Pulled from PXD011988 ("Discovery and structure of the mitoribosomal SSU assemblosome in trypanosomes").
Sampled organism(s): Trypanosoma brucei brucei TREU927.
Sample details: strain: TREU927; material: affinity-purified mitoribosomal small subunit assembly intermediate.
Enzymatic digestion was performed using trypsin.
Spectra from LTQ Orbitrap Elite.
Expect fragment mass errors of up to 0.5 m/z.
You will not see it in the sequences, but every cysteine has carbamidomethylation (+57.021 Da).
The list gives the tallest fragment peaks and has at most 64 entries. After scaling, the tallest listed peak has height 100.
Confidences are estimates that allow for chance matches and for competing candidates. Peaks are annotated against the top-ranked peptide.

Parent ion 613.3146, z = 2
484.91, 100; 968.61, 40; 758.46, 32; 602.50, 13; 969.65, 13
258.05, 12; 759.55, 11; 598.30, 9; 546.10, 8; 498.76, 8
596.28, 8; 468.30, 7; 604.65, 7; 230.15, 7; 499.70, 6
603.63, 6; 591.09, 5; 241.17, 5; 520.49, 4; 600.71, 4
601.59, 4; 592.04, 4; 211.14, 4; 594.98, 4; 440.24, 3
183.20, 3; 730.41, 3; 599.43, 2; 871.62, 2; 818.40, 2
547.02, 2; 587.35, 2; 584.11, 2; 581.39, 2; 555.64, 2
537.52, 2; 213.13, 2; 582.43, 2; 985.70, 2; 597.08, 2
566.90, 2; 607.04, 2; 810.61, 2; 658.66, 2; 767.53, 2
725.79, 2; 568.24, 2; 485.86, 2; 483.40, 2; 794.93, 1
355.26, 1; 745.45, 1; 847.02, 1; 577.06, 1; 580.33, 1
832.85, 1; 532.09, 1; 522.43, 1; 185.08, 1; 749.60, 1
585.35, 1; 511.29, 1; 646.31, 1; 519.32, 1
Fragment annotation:
- a2, 230.15
- b2, 258.05
- a4, 440.24
- b4, 468.30
- y8^2, 484.91
- y9^2, 520.49
- y6, 758.46
- y6 iso1, 759.55
- y7, 871.62
- y8, 968.61
- y8 iso1, 969.65
Candidate: WAPLPDELER (prob. 0.99)
Calculated monoisotopic mass: 1224.6139 Da
Precursor error: +0.6 ppm
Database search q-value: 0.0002
Precursor neutral mass: 1224.615 Da